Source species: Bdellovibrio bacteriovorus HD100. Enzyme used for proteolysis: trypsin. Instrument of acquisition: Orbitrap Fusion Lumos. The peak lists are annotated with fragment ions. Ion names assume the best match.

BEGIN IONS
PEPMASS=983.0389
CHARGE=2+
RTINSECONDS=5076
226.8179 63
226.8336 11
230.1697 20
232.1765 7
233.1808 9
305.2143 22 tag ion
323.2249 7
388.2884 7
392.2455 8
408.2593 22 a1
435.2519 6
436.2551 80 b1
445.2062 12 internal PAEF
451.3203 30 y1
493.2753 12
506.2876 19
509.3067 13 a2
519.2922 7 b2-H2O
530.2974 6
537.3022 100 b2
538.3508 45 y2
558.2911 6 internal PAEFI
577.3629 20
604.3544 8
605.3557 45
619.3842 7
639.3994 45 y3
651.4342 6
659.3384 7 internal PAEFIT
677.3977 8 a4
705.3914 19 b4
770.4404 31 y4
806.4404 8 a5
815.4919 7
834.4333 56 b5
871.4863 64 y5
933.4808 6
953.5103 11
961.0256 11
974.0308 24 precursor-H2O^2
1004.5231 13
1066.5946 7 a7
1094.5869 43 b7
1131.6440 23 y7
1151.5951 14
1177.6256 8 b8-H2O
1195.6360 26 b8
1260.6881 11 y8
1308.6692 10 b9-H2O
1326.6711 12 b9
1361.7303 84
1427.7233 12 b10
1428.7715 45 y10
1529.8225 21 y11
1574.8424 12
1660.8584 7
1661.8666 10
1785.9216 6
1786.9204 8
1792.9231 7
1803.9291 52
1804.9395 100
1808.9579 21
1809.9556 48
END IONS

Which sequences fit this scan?
[+304.2071]-MTPAEFITMTSK[+304.2071]
Probability correct: 99%

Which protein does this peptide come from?
Tyrosine--tRNA ligase (tyrS, Q6MNQ2), residues 133 to 144.